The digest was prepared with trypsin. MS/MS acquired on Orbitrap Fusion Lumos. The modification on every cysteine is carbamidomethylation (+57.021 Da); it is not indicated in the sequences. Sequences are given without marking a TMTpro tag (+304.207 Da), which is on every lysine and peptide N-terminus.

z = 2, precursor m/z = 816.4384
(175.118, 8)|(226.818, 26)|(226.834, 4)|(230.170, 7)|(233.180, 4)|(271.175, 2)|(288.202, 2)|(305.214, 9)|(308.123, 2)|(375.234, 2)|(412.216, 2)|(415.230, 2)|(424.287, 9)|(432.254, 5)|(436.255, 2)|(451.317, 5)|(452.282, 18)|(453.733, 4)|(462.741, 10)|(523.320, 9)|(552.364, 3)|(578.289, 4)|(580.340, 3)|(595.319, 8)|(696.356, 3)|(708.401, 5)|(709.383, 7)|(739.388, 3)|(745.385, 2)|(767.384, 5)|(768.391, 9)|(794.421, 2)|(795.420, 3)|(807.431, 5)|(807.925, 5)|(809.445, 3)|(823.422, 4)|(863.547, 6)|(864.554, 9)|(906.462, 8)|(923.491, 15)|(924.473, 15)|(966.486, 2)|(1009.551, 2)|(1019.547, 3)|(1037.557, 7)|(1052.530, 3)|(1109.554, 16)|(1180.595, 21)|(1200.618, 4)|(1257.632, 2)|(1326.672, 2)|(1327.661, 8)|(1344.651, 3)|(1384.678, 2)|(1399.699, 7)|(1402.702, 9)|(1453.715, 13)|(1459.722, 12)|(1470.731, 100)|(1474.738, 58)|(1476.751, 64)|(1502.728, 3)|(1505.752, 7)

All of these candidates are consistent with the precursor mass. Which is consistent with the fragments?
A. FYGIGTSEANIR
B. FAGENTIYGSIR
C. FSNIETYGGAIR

B.

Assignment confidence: 99%
Fragment assignments: 175.118 = y1, 271.175 = y2-NH3, 288.202 = y2, 305.214 = tag ion, 308.123 = YGS internal, 375.234 = y3, 415.230 = y4-NH3, 424.287 = a1, 432.254 = y4, 452.282 = b1, 453.733 = y8-NH3++, 523.320 = b2, 578.289 = y5-NH3, 580.340 = b3, 595.319 = y5, 708.401 = y6, 709.383 = b4, 807.431 = prec-H2O++, 807.925 = prec-NH3++, 809.445 = y7, 823.422 = b5, 906.462 = b6-H2O, 923.491 = y8, 924.473 = b6, 1019.547 = b7-H2O, 1037.557 = b7, 1052.530 = y9, 1109.554 = y10, 1180.595 = y11, 1200.618 = b8, 1257.632 = b9, 1326.672 = b10-H2O